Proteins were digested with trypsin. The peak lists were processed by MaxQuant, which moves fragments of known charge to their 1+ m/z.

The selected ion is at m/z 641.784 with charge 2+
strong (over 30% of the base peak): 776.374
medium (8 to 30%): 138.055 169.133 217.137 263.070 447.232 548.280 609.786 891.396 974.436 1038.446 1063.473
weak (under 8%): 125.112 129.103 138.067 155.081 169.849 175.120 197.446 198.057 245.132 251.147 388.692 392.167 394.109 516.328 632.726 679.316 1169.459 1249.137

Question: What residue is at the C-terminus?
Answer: Arginine, i.e. R.

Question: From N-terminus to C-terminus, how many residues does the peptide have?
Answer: Length: 11 residues.

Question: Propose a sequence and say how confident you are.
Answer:
* LMM(+15.99)DPMTGTNR (0.99)

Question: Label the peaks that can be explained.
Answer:
175.120	y1
447.232	y4
548.280	y5
679.316	y6
776.374	y7
388.692	y7²⁺
891.396	y8
1038.446	y9
245.132	b2
392.167	b3
974.436	y9-CH4SO
217.137	a2
609.786	p-CH4SO²⁺
263.070	int. M(+15.99)D
394.109	int. MM(+15.99)D